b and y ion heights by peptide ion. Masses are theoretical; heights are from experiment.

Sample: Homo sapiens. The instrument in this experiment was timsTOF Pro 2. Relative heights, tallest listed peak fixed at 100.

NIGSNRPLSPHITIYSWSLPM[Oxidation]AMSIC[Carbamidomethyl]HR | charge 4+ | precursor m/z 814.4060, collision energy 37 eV
559.749	100	y9++
585.293	70	y4
616.291	57	y10++
642.332	53	b6
672.325	49	y5
694.376	56	b13++
750.918	93	b14++
803.365	49	y6
832.449	72	b15++
875.965	66	b16++
939.501	58	b9
1012.521	58	b18++
1069.063	60	b19++
1118.490	24	y9
1292.146	81	b23++
1500.828	27	b14

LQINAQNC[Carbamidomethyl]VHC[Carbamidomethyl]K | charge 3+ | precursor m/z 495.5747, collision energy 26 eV
307.143	49	y2
444.202	59	y3
565.745	100	y9++
622.287	58	y10++
668.373	96	b6
703.301	27	y5
817.344	72	y6
945.403	59	y7

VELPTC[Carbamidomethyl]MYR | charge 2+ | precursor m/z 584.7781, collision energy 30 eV
229.118	27	b2
342.202	52	b3
469.223	55	y3
629.253	34	y4
730.301	28	y5
827.354	100	y6
940.438	17	y7
1069.480	61	y8

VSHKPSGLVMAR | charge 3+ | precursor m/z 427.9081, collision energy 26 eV
377.197	100	y3
452.262	17	b4
476.265	99	y4
479.779	91	y9++
589.349	53	y5
591.824	87	y11++
646.370	44	y6
693.368	17	b7
806.452	63	b8
830.455	93	y8
958.550	62	y9

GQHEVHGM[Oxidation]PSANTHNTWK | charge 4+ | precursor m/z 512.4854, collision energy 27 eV
373.172	57	b7++
393.698	85	y6++
452.189	41	b4
529.754	84	y9++
538.733	44	b10++
548.283	17	y4
551.257	36	b5
578.281	33	y10++
651.798	69	y11++
681.796	83	b13++
685.342	71	y5
745.338	79	b7
798.373	100	y14++
807.347	61	b15++
900.432	37	y7
1058.501	48	y9
1147.495	61	b11

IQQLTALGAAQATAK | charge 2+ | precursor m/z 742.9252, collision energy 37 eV
242.150	33	b2
370.208	26	b3
390.235	31	y4
483.293	23	b4
584.340	25	b5
655.377	30	b6
660.367	25	y7
717.389	100	y8
830.473	31	y9
901.510	33	y10
1002.558	19	y11
1115.642	47	y12
1243.700	24	y13

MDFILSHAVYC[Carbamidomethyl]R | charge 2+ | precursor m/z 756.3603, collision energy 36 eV
247.075	78	b2
394.143	92	b3
498.213	60	y3
507.227	99	b4
597.281	26	y4
620.311	33	b5
668.318	94	y5
707.343	8	b6
805.377	65	y6
844.402	40	b7
892.409	100	y7
915.439	52	b8
1005.493	7	y8
1014.508	94	b9
1118.578	52	y9
1177.571	14	b10
1265.646	16	y10
1380.673	30	y11

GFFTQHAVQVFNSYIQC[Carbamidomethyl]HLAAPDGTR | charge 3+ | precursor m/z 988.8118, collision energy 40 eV
333.188	95	y3
549.261	82	y10++
687.342	58	y7
718.331	86	b6
789.368	65	b7
888.436	49	b8
1016.495	31	b9
1115.563	53	b10
1192.582	34	y21++
1225.574	45	y11
1316.624	100	b23++

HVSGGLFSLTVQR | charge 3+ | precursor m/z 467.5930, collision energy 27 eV
303.178	65	y2
438.210	62	b5
503.294	34	y4
551.294	100	b6
616.378	50	y5
703.410	71	y6
850.478	30	y7

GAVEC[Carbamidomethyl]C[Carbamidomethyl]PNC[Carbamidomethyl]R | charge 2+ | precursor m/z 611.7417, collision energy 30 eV
228.134	16	b3
335.150	93	y2
517.208	59	b5
546.245	100	y4
677.238	46	b6
706.276	78	y5
774.291	7	b7
866.307	70	y6
995.349	91	y7

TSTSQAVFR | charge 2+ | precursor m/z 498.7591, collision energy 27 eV
322.187	28	y2
421.256	29	y3
492.293	45	y4
505.225	40	b5
576.262	27	b6
620.352	33	y5
675.331	20	b7
707.383	100	y6
808.431	87	y7
895.463	30	y8

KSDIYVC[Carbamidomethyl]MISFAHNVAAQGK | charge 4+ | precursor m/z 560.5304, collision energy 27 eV
403.230	74	y4
448.241	100	y9++
499.228	100	b8++
521.775	20	y10++
565.291	65	y11++
573.336	46	y6
607.309	67	b5
621.833	75	y12++
687.353	49	y13++
687.378	37	y7
706.377	62	b6
767.369	76	y14++
866.408	58	b7
997.448	34	b8

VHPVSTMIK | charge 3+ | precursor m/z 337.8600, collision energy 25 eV
260.197	89	y2
391.237	84	y3
433.256	69	b4
492.285	100	y4
579.317	65	y5
775.438	25	y7

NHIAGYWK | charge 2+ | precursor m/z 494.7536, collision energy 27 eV
252.109	69	b2
333.192	61	y2
365.193	69	b3
493.252	62	b5
496.255	61	y3
553.277	48	y4
624.314	100	y5
656.315	66	b6
737.398	55	y6
842.394	59	b7
874.457	24	y7